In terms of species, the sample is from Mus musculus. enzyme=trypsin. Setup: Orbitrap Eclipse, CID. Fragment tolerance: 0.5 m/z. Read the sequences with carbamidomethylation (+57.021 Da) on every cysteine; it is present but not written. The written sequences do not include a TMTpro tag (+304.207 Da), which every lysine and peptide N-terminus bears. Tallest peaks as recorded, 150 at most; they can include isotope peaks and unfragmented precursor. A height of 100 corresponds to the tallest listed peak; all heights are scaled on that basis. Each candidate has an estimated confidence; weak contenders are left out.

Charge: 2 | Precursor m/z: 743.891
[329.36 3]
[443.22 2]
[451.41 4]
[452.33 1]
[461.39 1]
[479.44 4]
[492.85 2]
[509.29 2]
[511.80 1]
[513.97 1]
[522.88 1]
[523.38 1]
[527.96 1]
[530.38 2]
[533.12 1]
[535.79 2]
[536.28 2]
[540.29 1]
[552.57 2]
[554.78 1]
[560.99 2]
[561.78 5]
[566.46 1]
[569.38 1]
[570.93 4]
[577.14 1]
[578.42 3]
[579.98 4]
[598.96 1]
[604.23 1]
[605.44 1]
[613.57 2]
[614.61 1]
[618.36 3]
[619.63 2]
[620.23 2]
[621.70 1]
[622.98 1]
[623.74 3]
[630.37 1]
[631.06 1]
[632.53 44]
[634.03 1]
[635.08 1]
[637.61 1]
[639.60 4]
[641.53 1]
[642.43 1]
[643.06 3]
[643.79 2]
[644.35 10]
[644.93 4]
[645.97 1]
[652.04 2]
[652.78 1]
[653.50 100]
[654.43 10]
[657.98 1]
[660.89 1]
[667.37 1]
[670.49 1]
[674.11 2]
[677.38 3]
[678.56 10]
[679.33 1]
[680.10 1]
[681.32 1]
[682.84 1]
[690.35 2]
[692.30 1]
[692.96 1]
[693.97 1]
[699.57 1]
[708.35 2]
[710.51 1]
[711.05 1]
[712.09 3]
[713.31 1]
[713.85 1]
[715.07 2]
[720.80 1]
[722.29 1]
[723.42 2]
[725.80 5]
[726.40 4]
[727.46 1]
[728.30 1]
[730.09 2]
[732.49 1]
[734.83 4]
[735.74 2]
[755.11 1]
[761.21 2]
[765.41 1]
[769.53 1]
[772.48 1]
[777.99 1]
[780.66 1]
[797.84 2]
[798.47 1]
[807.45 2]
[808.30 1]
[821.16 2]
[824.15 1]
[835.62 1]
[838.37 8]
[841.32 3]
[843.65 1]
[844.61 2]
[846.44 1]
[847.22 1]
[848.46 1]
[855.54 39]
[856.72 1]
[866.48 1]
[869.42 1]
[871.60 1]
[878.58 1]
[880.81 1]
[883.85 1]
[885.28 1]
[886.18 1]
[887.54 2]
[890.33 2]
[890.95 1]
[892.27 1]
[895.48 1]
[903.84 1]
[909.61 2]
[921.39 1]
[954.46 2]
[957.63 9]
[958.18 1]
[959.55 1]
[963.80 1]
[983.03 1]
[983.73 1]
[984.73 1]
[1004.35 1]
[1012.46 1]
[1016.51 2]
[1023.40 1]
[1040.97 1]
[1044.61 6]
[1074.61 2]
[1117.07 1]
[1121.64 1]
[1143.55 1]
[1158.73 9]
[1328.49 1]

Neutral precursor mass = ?
1485.767 Da = 2 × (m/z − 1.00728).

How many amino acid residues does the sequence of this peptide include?
10 amino acid residues.

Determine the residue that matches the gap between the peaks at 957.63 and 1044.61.
The step is 86.98; serine (S) has residue mass 87.03 and matches it.

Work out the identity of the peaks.
329.36 is y2, 855.54 is y7, 632.53 is b3, 957.63 is b6, 1044.61 is b7, 1158.73 is b8, 838.37 is y7-NH3, 856.72 is y7 isotope

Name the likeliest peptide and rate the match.
DLVPDLSNFY
Match confidence: 0.99
Alternative assignments: none